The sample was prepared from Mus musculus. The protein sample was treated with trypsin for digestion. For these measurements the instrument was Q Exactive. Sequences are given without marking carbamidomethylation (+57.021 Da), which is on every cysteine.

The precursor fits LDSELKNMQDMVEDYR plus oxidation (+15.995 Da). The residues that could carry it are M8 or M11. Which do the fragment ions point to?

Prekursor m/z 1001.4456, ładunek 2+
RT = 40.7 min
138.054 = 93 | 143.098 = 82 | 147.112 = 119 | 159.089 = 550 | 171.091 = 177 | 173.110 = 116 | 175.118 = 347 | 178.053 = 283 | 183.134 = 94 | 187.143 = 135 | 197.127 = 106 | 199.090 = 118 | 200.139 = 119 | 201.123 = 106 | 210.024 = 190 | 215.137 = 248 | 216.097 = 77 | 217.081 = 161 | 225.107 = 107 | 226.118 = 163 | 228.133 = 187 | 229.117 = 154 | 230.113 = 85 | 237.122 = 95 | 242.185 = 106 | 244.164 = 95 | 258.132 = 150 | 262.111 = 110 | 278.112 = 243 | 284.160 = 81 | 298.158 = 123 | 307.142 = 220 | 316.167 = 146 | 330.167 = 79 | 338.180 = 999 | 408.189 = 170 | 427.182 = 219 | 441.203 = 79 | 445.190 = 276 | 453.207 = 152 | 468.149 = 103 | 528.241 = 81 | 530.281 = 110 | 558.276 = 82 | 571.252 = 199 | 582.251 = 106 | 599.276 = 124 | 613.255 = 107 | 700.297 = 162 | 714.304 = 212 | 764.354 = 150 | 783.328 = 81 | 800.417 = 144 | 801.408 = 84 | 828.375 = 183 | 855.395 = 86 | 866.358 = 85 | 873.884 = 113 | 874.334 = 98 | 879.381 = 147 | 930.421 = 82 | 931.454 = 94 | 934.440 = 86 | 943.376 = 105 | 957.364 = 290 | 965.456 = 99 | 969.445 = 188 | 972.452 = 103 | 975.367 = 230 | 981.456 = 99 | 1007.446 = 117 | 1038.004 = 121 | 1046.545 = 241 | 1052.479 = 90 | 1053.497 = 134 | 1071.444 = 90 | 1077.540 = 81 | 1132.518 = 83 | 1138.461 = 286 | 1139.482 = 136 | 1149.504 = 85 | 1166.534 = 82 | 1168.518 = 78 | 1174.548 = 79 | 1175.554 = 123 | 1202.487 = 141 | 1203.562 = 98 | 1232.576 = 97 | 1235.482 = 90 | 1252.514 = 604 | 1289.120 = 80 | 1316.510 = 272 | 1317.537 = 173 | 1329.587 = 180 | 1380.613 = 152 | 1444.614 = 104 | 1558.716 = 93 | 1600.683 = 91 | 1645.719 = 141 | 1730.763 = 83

The peptide is LDSELKNMQDM[Oxidation]VEDYR, with the modification on M11. The observation of b8 at 931.454, y7 at 943.376 and y8 at 1071.444 is consistent with M11 and inconsistent with M8.

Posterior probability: 0.99
Ions assigned: [(338.180, "y2"), (1252.514, "y10-CH4SO"), (175.118, "y1"), (445.190, "b4"), (1316.510, "y10"), (427.182, "b4-H2O"), (714.304, "y11-NH3++"), (969.445, "precursor-CH4SO++"), (229.117, "b2"), (1380.613, "y11-CH4SO"), (453.207, "y3"), (764.354, "y6-CH4SO"), (879.381, "y7-CH4SO"), (800.417, "b7"), (1202.487, "y9"), (1007.446, "y8-CH4SO"), (530.281, "a5"), (201.123, "a2"), (582.251, "y4"), (943.376, "y7"), (1444.614, "y11"), (931.454, "b8"), (1071.444, "y8"), (558.276, "b5"), (1174.548, "b10"), (330.167, "internal SEL")]